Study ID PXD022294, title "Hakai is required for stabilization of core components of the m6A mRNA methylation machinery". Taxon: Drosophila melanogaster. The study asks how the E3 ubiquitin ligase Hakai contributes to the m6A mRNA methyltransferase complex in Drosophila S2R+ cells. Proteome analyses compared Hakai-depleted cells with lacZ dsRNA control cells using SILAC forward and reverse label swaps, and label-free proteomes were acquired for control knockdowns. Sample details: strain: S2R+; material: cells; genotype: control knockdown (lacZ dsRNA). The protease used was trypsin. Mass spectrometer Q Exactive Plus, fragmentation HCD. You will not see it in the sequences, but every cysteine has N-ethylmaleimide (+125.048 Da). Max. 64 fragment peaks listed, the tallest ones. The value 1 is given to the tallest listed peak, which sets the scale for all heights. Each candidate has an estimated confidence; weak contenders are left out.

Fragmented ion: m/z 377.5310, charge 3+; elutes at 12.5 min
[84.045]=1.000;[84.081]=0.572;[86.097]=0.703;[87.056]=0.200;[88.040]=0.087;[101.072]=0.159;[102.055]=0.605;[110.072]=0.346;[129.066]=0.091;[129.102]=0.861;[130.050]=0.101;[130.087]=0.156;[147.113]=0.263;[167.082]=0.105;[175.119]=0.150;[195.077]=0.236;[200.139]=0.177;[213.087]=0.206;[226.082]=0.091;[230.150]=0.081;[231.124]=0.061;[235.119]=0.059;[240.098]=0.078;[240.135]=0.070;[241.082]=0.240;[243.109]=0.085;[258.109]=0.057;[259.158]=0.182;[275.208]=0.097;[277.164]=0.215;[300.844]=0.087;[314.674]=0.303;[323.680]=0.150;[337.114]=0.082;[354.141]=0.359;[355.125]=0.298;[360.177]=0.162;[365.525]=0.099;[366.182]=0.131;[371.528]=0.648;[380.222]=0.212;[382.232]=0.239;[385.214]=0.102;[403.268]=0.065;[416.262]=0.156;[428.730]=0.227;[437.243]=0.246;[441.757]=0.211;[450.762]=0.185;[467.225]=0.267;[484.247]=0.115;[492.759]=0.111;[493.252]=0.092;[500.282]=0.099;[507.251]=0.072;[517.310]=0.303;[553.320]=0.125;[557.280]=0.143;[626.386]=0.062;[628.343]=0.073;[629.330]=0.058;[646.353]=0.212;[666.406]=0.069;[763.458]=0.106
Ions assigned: 84.045 (Imm-E-H2O), 84.081 (Imm-K-NH3), 86.097 (Imm-L/I), 87.056 (Imm-N), 101.072 (a(1)), 102.055 (Imm-E), 129.102 (y(1)-H2O), 130.087 (y(1)-NH3), 147.113 (y(1)), 240.098 (b(2)-H2O), 241.082 (b(2)-NH3), 243.109 (int(NQ)), 258.109 (b(2)), 259.158 (y(4)^2), 275.208 (y(2)), 314.674 (y(5)-H2O^2), 323.680 (y(5)^2), 354.141 (b(3)-H2O), 355.125 (b(3)-NH3), 371.528 (p-H2O^3), 380.222 (y(6)^2), 403.268 (y(3)), 428.730 (y(7)-NH3^2), 437.243 (y(7)^2), 467.225 (b(4)-H2O), 492.759 (y(8)-H2O^2), 493.252 (y(8)-NH3^2), 500.282 (y(4)-NH3), 517.310 (y(4)), 628.343 (y(5)-H2O), 629.330 (y(5)-NH3), 646.353 (y(5))
Sequence: QENLENQKK
Estimated confidence: 0.99
PTMs: none
Theoretical neutral mass: 1129.5728 Da
Explained intensity: 68%
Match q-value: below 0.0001